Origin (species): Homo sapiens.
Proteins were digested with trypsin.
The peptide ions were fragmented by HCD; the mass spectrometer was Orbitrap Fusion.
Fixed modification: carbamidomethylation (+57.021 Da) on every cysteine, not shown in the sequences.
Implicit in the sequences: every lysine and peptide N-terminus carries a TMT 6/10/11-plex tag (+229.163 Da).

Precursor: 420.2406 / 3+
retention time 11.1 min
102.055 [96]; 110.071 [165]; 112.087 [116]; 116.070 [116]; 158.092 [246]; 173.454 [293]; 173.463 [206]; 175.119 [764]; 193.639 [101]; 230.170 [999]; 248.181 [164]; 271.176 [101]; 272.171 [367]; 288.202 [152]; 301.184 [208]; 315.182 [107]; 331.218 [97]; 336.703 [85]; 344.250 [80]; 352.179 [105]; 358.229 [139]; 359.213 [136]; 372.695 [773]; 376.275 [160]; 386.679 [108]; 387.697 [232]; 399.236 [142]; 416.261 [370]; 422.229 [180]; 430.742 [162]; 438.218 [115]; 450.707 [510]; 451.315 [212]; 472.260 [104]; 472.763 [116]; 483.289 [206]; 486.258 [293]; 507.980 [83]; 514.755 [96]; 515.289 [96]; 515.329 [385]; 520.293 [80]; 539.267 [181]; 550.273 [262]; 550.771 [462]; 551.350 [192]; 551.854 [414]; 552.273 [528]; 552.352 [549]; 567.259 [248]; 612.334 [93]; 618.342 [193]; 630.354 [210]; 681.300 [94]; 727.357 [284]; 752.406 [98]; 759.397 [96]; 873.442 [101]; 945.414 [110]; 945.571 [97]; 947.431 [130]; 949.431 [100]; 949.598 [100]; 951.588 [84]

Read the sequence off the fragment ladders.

Given a precursor m/z of 420.2406 and a charge of 3+, the neutral mass equals 1257.700 Da.

Series: y; read from: C-terminus; start: water plus a proton (19.018):
y1 175.119: +156.101 = R
y2 288.202: +113.083 = L/I
y3 416.261: +128.059 = Q
y4 515.329: +99.068 = V
y5 630.354: +115.025 = D
y6 759.397: +129.043 = E
y7 873.442: +114.045 = N
Delta mass, final y ion to intact peptide (MH+): 385.27 = R with the terminal +229.16

Match = RNEDVQLR, mass (calc.) = 1257.699 Da. These steps cannot tell L from I.

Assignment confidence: 99%
Assigned peaks: y1 = 175.12 | y2 = 288.20 | y3 = 416.26 | y4 = 515.33 | y5 = 630.35 | y6 = 759.40 | y7 = 873.44 | b1++ = 193.64 | b3++ = 315.18 | b4++ = 372.70 | b5++ = 422.23 | b6++ = 486.26 | y1-NH3 = 158.09 | y2-NH3 = 271.18 | y3-NH3 = 399.24 | b2-NH3 = 483.29 | b3-NH3 = 612.33 | b4-NH3 = 727.36 | Imm-E = 102.06 | Imm-R-NH3 = 112.09 | tag ion = 230.17